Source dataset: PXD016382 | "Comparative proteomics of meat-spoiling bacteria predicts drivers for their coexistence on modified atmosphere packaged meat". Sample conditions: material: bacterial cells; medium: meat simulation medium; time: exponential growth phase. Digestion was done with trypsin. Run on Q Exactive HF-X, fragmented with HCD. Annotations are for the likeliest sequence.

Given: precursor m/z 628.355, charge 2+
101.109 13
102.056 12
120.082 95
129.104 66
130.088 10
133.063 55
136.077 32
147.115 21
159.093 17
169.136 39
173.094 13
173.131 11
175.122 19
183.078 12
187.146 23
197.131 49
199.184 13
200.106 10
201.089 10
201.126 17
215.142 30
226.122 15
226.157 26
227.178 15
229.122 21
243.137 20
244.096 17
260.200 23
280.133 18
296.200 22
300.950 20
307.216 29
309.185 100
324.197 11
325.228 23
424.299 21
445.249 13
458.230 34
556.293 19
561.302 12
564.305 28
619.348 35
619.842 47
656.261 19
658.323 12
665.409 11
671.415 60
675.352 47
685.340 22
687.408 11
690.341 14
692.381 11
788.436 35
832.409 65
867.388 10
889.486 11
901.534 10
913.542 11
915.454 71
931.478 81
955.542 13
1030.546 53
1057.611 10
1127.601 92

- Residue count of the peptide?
  10 residues in total.

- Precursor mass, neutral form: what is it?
  Neutral mass = 2 × (m/z − 1.00728) = 1254.695 Da.

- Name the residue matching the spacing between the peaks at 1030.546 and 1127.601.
  The separation is 97.055, consistent with proline (P) at residue mass 97.053.

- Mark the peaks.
  * 175.122 = y1
* 556.293 = y4
* 685.340 = y5
* 832.409 = y6
* 931.478 = y7
* 1030.546 = y8
* 1127.601 = y9
* 564.305 = y9(2+)
* 226.157 = b2
* 325.228 = b3
* 424.299 = b4
* 307.216 = b3-H2O
* 101.109 = a1
* 619.348 = p-H2O(2+)
* 619.842 = p-NH3(2+)
* 296.200 = int(PVV)
* 102.056 = imm(E)
* 120.082 = imm(F)
* 136.077 = imm(Y)

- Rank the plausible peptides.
  KPVVFEAYFR [almost certain, 99%]